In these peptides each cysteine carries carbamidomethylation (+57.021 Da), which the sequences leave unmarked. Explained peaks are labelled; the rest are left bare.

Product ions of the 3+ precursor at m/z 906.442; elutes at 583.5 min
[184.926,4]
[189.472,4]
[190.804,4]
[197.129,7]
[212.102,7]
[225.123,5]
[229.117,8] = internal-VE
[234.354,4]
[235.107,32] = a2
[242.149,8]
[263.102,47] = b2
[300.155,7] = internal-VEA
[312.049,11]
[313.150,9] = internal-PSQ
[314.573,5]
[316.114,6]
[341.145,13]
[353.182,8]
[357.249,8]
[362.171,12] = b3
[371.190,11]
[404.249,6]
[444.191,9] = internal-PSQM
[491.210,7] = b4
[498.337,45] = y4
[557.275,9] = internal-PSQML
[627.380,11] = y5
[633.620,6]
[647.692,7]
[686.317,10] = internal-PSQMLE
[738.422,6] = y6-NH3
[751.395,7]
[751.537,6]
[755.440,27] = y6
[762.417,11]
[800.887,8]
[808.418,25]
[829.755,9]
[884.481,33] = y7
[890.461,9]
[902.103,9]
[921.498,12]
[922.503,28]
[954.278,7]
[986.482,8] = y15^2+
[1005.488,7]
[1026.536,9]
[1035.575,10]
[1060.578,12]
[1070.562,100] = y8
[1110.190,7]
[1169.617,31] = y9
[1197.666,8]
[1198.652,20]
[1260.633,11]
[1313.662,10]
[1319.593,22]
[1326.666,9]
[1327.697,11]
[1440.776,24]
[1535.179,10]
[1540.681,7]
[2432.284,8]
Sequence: DFVEAPSQMLEN[+0.9840]WVWEQEPLLR (0.40); DFVEAPSQMLENWVWEQEPLLR isolated at M+1 (0.25); DFVEAPSQ[+0.9840]MLENWVWEQEPLLR (0.25)
Protein: Thimet oligopeptidase (THOP1, P52888) | Protein's organism: Homo sapiens

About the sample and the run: This sample is of Homo sapiens origin. Recorded for this sample: material: cell lysate tryptic digest; method: 1D RP UHPLC-MS/MS, 600 min gradient. Protease: trypsin. Fragmentation mode: HCD.